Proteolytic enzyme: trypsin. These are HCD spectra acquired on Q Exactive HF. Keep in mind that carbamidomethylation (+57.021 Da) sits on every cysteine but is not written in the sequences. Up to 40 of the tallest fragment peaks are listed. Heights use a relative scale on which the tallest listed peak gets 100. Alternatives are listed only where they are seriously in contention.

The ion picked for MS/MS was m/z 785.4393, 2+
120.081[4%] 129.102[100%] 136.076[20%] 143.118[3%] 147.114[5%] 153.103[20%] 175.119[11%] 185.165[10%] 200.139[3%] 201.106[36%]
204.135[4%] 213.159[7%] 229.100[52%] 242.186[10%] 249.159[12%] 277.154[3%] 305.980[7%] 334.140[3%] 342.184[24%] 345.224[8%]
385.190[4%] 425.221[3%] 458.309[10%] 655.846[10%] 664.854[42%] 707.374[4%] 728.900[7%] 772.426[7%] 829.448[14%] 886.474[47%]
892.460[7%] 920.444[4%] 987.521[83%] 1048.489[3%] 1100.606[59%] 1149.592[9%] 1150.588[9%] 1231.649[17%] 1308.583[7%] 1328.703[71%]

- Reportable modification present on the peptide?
  Modifications to report: none.

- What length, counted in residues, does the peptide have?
  15 amino acid residues.

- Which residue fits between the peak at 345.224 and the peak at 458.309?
  gap=113.085; residue=leucine or isoleucine (L/I); residue mass=113.084

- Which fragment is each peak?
  175.12 y1, 345.22 y3, 458.31 y4, 772.43 y7, 829.45 y8, 886.47 y9, 987.52 y10, 1100.61 y11, 1231.65 y12, 1328.70 y13, 664.85 y13^2, 728.90 y14^2, 242.19 b2, 655.85 y13-H2O^2, 201.11 internal-PM-CO, 229.10 internal-PM, 342.18 internal-PML

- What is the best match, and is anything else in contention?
  LKPMLTGGGQEIGIR, high

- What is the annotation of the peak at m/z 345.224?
  The peak at m/z 345.224 is y3: the last 3 residues (GIR), charge 1+.

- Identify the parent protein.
  Cysteine desulfurase (iscS1, Q189U9), residues 221 to 235.

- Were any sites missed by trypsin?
  No, none.